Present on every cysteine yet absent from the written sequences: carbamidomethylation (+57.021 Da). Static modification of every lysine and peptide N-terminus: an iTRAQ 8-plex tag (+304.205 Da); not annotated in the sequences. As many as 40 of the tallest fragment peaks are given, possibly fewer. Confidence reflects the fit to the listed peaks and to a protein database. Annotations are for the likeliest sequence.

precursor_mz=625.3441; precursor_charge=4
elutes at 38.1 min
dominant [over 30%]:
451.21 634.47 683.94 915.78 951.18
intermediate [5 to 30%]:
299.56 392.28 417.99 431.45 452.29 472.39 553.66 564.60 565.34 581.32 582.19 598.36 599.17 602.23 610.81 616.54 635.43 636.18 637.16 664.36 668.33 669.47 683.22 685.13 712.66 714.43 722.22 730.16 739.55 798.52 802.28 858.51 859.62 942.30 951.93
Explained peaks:
451.21,y1
598.36,y2
802.28,b12++
858.51,b13++
915.78,b14++
951.18,b15++
392.28,a1 or y4++
669.47,y3 or b9++
452.29,y1 isotope
599.17,y2 isotope
Peptide: DLLESVDNFGHALNAFK
Probability: 90%
Monoisotopic mass: 2497.3426 Da | Backbone bonds with an ion: 5 of 16 | Organism: Saccharomyces cerevisiae | Precursor neutral mass: 2497.347 Da | Order taken from the database: D1-A12

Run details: Taxonomy: Saccharomyces cerevisiae. The digesting enzyme was trypsin. For these spectra the fragmentation method was CID. Fragment tolerance: 0.5 m/z.